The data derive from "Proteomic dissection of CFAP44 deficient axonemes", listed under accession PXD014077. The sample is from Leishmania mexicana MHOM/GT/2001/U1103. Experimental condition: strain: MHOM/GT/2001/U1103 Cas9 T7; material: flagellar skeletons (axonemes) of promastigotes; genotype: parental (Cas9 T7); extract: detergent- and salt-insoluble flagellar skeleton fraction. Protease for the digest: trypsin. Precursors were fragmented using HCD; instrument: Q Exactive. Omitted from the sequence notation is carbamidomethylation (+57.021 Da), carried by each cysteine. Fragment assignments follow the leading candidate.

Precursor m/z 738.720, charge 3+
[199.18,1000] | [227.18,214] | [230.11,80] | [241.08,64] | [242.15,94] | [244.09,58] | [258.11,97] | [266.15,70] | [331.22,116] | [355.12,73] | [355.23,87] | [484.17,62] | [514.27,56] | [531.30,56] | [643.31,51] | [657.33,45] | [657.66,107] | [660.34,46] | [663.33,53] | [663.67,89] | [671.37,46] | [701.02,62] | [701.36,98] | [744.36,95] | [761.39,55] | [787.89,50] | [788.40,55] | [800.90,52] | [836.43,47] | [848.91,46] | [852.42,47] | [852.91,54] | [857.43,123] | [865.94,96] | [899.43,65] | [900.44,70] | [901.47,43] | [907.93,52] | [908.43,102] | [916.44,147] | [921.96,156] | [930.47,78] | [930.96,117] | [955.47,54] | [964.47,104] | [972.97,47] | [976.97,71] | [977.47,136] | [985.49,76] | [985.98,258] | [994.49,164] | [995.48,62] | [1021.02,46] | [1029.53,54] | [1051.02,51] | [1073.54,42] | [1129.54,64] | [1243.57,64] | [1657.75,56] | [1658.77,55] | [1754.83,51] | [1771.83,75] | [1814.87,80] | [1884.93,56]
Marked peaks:
m/z 331.22: y(2)
m/z 531.30: y(4)
m/z 266.15: y(4)++
m/z 660.34: y(5)
m/z 761.39: y(6)
m/z 865.94: y(14)++
m/z 930.47: y(15)++
m/z 994.49: y(16)++
m/z 663.33: y(16)+++
m/z 1051.02: y(17)++
m/z 701.02: y(17)+++
m/z 227.18: b(2)
m/z 355.23: b(3)
m/z 514.27: y(4)-NH3
m/z 643.31: y(5)-NH3
m/z 744.36: y(6)-NH3
m/z 671.37: y(11)-NH3++
m/z 857.43: y(14)-NH3++
m/z 921.96: y(15)-NH3++
m/z 985.49: y(16)-H2O++
m/z 985.98: y(16)-NH3++
m/z 199.18: a(2)
m/z 230.11: int(QE-CO)
m/z 242.15: int(IQ)
m/z 244.09: int(EN)
m/z 258.11: int(QE)
m/z 663.67: y(16)+++ isotope
m/z 701.36: y(17)+++ isotope
Proposed sequence: LIQENEELRQSLTEAERR
Confidence: 90%
Alternatives: none close
Modifications: none | Formula: C91H156N30O34 | Explained intensity: 59% | Cleavages seen: 8 of 17 | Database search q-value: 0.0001 | From protein: C2 domain-containing protein (LMXM_33_2540, E9B545) | Position in protein: 88-105